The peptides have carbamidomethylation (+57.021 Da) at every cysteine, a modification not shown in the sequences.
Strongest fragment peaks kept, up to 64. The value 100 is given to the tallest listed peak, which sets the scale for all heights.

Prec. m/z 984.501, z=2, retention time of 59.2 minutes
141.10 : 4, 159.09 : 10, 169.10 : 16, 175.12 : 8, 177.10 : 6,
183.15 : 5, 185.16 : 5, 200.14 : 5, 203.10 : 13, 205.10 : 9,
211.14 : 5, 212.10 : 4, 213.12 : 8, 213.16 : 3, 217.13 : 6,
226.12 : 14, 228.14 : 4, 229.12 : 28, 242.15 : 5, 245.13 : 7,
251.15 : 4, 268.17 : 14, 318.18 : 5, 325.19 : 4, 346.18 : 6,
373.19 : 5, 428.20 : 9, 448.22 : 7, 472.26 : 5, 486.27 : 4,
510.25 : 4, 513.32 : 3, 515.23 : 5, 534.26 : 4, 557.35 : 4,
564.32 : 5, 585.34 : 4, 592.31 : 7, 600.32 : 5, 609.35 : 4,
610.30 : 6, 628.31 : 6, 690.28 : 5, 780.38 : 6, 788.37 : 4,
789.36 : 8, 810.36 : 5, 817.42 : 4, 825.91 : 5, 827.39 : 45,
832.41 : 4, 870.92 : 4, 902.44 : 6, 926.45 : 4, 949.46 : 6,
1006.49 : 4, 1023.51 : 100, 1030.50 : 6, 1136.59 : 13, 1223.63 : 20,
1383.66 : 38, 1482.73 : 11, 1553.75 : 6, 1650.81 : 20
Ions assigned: 175.12 y1 +R; 510.25 y4 +MFG; 827.39 y7 +PGY; 926.45 y8 +V; 1023.51 y9 +P; 1136.59 y10 +L; 1223.63 y11 +S; 1383.66 y12 +C; 1482.73 y13 +V; 1553.75 y14 +A; 1650.81 y15 +P; 825.91 y15^2; 205.10 b2 +GF; 318.18 b3 +L; 486.27 b5 +PA; 585.34 b6 +V; 832.41 b8 +CS; 810.36 y7-17; 1006.49 y9-17; 177.10 a2; 557.35 a6; 141.10 int. PA-28; 169.10 int. PA; 183.15 int. LP-28; 211.14 int. LP; 268.17 int. PAV; 428.20 int. PAVC; 515.23 int. PAVCS; 628.31 int. PAVCSL
Likeliest peptide: GFLPAVCSLPVPGYMFGR
Probability correct: 99%
Formula: C92H138N22O22S2
Theoretical neutral mass: 1966.9797 Da
Intensity explained: 63%
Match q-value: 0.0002
Observed mass: 1966.987 Da

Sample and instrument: The material is from Arabidopsis thaliana. The study follows total protein levels in Arabidopsis seeds at five physiological stages of germination: dry seed and 6, 26, 48 and 72 hours after imbibition, each in three biological replicates. The proteome was compared with total and polysome-associated mRNA from the same extracts to test whether changes in polysome association precede changes in protein abundance. Experimental condition: strain: Columbia-0; material: germinating seeds; genotype: wild type; extract: total protein, chloroform/methanol precipitation, tryptic digest. The proteins underwent trypsin digestion. Spectra from Q Exactive HF, fragmentation method HCD.